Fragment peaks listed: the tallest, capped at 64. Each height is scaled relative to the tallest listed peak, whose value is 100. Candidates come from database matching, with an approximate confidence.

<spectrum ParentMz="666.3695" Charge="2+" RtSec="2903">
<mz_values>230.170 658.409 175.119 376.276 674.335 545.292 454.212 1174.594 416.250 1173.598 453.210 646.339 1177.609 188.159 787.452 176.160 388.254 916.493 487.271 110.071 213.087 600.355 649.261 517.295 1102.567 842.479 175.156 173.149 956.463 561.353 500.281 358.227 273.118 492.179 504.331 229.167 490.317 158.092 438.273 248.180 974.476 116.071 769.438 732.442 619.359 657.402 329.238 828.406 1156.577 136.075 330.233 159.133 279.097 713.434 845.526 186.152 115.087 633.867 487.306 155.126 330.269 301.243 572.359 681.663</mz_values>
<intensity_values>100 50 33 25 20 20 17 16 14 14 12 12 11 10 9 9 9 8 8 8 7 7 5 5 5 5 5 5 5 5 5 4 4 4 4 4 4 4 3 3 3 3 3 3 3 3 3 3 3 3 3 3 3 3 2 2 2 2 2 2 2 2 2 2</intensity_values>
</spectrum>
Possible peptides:
1. [TMT6plex]-WEEPGQK[TMT6plex], probability 99%
PTMs: a TMT 6/10/11-plex tag on the N-terminus and a TMT 6/10/11-plex tag on K7; Formula: C55[13C]8H96N12[15N]2O17; Monoisotopic mass: 1330.7287 Da; Error: -3.2 ppm; Cleavages seen: 6 of 6; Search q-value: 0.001; Source protein: Complement C3 (C3, A0A9L0RG95); Protein's organism: Equus caballus; Neutral mass: 1330.724 Da
Annotated peaks: cleaved tag (230.170), y1 (376.276), a1 (388.254), b1 (416.250), y2-NH3 (487.306), y2 (504.331), a2 (517.295), b2 (545.292), y3 (561.353), a3 (646.339), y4 (658.409), b3 (674.335), y5-H2O (769.438), y5 (787.452), b5 (828.406), y6 (916.493), b6 (956.463)

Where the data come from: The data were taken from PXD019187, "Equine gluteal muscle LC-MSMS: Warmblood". The sample was sourced from Equus caballus. Digest: trypsin. Instrument = Q Exactive HF.